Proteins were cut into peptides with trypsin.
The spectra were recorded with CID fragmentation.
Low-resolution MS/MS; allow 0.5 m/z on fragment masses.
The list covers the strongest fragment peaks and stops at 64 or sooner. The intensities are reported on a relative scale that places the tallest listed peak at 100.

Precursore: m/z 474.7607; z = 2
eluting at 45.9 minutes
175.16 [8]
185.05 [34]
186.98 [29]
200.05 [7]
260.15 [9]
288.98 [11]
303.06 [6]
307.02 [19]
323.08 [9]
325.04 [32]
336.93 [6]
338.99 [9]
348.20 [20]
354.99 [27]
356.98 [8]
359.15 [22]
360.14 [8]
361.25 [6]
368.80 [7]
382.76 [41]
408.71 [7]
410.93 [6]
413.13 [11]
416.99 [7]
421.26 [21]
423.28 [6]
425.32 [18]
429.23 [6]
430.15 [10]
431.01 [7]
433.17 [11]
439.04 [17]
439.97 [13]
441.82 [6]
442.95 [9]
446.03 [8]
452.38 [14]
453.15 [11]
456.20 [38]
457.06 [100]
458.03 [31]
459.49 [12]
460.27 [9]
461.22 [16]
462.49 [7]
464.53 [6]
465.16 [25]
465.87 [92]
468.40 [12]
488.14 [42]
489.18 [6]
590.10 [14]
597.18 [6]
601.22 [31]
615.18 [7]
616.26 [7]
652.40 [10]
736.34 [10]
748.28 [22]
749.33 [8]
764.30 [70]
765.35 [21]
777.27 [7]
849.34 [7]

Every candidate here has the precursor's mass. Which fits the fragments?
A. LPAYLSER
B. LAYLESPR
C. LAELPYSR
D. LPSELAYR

Final answer: B, LAYLESPR. For the b and y ions, the match counts are 1 for A, 10 for B, 5 for C and 1 for D.

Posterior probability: 0.99
Fragment annotation: 175.16 -> y1; 185.05 -> b2; 348.20 -> b3; 359.15 -> y3; 382.76 -> y6^2+; 433.17 -> a4; 461.22 -> b4; 465.87 -> precursor-18^2+; 488.14 -> y4; 489.18 -> y4 isotope; 590.10 -> b5; 601.22 -> y5; 764.30 -> y6; 765.35 -> y6 isotope